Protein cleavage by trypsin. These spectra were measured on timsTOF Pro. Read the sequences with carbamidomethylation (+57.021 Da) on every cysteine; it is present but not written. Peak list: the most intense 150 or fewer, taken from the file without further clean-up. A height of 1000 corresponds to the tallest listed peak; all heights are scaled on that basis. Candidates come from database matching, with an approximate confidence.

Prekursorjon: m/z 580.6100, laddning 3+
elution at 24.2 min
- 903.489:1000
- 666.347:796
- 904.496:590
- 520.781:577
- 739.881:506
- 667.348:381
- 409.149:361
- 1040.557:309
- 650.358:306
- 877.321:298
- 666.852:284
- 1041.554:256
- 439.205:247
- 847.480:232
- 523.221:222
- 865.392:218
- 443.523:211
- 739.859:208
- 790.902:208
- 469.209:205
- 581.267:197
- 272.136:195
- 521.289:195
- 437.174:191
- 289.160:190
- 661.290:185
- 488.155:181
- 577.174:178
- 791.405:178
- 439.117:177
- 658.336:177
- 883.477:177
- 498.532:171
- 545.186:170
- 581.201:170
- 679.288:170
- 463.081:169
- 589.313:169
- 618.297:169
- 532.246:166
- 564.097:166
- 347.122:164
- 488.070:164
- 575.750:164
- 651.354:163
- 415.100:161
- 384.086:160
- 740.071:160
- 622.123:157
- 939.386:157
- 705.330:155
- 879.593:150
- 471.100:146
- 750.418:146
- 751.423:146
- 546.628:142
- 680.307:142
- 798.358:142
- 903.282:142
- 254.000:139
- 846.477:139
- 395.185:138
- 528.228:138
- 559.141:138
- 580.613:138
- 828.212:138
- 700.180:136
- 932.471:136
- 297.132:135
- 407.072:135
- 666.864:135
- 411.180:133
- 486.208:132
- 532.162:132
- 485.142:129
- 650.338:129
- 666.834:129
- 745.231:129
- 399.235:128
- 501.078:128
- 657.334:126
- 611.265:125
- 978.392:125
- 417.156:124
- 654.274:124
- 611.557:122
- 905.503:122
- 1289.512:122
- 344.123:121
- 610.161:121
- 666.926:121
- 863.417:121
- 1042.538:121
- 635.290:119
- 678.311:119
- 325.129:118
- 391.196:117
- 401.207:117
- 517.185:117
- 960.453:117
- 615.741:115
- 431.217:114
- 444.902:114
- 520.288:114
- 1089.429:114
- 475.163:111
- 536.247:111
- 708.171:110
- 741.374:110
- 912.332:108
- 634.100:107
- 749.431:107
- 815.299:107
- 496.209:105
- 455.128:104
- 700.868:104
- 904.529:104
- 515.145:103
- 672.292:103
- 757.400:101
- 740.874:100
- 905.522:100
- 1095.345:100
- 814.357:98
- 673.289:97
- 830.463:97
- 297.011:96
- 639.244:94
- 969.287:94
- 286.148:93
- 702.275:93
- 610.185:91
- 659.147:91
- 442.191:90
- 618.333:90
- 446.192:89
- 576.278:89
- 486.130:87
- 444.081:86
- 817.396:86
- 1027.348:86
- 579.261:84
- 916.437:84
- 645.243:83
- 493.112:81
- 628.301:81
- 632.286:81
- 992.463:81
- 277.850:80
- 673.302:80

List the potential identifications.
CTFPGHHGPVYALQR, secure, 99%

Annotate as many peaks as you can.
286.148: y2-NH3
399.235: y3-NH3
409.149: b3
439.205: int. FPGH
496.209: b9^2
520.781: y9^2
580.613: prec^3
589.313: y10^2
650.358: y5
666.347: y12^2
666.852: y12^2 13C
667.348: y12^2 13C2
739.881: y13^2
749.431: y6
846.477: y7
1040.557: y9
1041.554: y9 13C

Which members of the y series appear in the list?
y5, y6, y7, y9, y10, y12 and y13.

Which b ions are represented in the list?
b3 and b9.